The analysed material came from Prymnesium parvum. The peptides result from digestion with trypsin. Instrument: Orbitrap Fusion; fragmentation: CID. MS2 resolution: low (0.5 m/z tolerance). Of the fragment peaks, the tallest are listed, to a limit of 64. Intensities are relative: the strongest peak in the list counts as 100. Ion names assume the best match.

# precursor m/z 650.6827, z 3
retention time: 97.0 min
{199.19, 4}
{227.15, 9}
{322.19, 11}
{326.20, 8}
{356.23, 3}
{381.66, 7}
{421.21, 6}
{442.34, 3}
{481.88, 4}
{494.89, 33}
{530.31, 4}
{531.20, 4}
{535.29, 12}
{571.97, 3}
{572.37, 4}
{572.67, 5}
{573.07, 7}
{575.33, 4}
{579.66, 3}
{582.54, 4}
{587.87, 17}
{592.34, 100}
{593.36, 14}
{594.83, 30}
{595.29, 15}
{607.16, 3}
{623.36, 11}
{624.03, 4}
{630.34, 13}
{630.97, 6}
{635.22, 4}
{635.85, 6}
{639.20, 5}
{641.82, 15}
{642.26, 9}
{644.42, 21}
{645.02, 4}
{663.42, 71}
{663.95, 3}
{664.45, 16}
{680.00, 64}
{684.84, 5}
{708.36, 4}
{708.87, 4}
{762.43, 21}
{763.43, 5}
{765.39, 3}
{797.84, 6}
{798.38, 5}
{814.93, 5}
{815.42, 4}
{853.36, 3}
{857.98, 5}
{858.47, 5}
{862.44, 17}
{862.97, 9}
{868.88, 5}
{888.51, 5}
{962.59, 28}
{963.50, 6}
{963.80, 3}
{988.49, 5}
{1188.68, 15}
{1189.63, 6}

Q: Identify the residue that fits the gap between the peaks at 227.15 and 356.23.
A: It works out to 129.08, which fits glutamate (E) (residue mass 129.04).

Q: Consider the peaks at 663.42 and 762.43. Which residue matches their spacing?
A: Peak-to-peak difference 99.01; matches valine (V), residue mass 99.07.

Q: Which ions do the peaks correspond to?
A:
199.19	a2
227.15	b2
322.19	y2
356.23	b3
421.21	y3
481.88	b8++
494.89	y9++
530.31	b9++
535.29	y4
582.54	b5
592.34	y5
593.36	y5 isotope
594.83	b10++
644.42	b11++
663.42	y6
680.00	b12++
684.84	y12++
708.36	b13++
762.43	y7
763.43	y7 isotope
765.39	b14++
797.84	y14++
814.93	b15++
862.44	y15++
888.51	b16++
962.59	b8
963.50	b8 isotope
988.49	y9
1188.68	b10
1189.63	b10 isotope

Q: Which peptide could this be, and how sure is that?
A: LLELLHQDPEVAGNVFR, secure, 99%

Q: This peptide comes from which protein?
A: cGMP-dependent protein kinase (AB1Y20_023528, A0AB34JF10), residues 113 to 129.

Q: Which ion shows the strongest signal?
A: The peak at m/z 592.34 belongs to y5, i.e. the last 5 residues (GNVFR), charge 1+.

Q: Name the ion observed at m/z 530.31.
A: m/z 530.31 represents b9++, namely the first 9 residues (LLELLHQDP), charge 2+.

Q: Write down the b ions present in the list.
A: b2, b3, b5, b8, b9, b10, b11, b12, b13, b14, b15 and b16.